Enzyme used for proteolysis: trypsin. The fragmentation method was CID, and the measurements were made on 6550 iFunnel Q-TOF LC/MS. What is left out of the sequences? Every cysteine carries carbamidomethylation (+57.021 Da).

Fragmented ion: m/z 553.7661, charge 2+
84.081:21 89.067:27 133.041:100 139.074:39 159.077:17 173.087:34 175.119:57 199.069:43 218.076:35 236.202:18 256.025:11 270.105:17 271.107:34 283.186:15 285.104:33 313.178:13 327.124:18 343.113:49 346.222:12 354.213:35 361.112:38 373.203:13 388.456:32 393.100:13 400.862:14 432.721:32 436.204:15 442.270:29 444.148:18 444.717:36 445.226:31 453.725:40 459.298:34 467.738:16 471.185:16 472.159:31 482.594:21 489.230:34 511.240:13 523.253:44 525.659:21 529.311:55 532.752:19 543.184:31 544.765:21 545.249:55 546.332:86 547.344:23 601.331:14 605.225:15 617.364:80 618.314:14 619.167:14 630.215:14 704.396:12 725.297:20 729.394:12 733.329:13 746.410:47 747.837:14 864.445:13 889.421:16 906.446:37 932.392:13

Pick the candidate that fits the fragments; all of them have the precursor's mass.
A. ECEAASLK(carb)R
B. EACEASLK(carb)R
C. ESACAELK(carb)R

B = EACEASLK(carb)R. Tally of matched b and y ions: 5 for A, 9 for B and 3 for C.

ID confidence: fairly confident
Fragment ions:
  175.12 y1
  346.22 y2
  459.30 y3
  546.33 y4
  617.36 y5
  746.41 y6
  906.45 y7
  453.73 y7++
  361.11 b3
  932.39 b8
  442.27 y3-NH3
  529.31 y4-NH3
  729.39 y6-NH3
  889.42 y7-NH3
  444.72 y7-H2O++
  343.11 b3-H2O
  472.16 b4-H2O
  543.18 b5-H2O
  630.22 b6-H2O
  544.77 precursor-H2O++
  545.25 precursor-NH3++
  159.08 int(AS)
  133.04 imm. C(cam)